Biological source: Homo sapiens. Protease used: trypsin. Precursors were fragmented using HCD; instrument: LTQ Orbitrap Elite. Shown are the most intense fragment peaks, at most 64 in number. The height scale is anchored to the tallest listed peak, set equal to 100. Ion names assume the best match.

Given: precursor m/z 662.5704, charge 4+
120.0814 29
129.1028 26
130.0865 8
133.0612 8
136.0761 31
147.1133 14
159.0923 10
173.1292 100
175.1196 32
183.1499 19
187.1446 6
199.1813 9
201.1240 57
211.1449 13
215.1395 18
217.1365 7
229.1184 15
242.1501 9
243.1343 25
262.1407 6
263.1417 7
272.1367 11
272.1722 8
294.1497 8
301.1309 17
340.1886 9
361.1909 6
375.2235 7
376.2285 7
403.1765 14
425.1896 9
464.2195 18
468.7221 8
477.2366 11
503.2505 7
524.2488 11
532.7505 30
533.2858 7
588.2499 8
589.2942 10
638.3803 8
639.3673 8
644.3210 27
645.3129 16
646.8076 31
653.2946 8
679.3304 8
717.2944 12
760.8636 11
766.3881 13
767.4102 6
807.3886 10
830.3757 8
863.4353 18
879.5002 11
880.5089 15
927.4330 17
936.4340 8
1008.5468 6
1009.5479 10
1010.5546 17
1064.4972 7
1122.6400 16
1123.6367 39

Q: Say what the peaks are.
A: y1 (147.1133) | y2 (294.1497) | y3 (425.1896) | y4 (588.2499) | y5 (717.2944) | y6 (830.3757) | y7 (927.4330) | y7(2+) (464.2195) | b2 (301.1309) | b5 (679.3304) | b6 (807.3886) | b7 (936.4340) | b7(2+) (468.7221) | b8 (1064.4972) | b8(2+) (532.7505) | b9(2+) (589.2942) | b10(2+) (646.8076) | b12(2+) (760.8636) | b16(3+) (644.3210) | y1-18 (129.1028) | y1-17 (130.0865) | y3-64 (361.1909) | y5-64 (653.2946) | y7-64 (863.4353) | internal PLE (340.1886) | internal PLEY (503.2505) | immonium Y (136.0761)

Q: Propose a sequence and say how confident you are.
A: {"YHQHLQEQLDLDLSPLEYMM[Oxidation]K": "high", "YHQHLQEQLDLDLSPLEYM[Oxidation]MK": "very low"}
The doubt is over which residue is modified.

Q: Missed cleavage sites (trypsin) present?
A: The peptide contains none.

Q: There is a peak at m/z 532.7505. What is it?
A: The peak at m/z 532.7505 is assigned to b8(2+), which represents the first 8 residues (YHQHLQEQ), charge 2+.

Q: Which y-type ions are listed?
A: y1, y2, y3, y4, y5, y6 and y7.